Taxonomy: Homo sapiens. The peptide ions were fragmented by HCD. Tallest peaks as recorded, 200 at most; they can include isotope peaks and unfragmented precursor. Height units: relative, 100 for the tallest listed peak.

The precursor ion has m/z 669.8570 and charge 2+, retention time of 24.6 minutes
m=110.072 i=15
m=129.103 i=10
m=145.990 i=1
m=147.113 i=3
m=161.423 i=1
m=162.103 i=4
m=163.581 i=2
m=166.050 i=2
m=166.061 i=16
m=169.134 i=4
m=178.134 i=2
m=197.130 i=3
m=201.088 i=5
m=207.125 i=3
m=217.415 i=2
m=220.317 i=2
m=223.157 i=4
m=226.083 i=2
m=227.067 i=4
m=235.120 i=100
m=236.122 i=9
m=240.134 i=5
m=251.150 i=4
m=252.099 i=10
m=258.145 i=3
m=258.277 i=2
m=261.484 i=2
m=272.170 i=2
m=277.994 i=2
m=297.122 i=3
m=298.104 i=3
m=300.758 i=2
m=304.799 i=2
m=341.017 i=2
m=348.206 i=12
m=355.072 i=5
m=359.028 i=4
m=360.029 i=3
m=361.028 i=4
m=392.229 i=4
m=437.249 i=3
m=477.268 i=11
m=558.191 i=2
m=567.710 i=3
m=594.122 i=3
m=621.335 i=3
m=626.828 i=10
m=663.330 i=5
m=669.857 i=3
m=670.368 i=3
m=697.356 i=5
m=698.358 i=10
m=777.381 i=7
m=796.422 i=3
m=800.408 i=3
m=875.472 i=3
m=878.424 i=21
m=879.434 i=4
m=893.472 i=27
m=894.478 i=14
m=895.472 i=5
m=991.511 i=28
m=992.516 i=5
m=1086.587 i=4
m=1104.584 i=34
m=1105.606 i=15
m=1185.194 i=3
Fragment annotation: 147.113: y1 +K, 477.268: y4 +TTQ, 663.330: y6 +GE, 777.381: y7 +N, 878.424: y8 +T, 991.511: y9 +L, 1104.584: y10 +L, 621.335: y11^2+ +H, 235.120: b2 +PH, 348.206: b3 +L, 129.103: y1-H2O, 258.145: y2-NH3, 1086.587: y10-H2O, 207.125: a2, 669.857: prec^2+, 223.157: internal-HL-CO, 251.150: internal-HL, 110.072: imm. H, 236.122: b2 13C, 879.434: y8 13C, 992.516: y9 13C
Sequences that fit:
* PHLLTNGETTQK (99%)
PTMs: none; Calculated monoisotopic mass: 1337.6939 Da; Precursor mass error: +4.1 ppm; Matched intensity: 57%; Bond coverage: 8 of 11; Species: Homo sapiens; Observed mass: 1337.699 Da; Stretches of unproven order: G7-E8, T9-Q11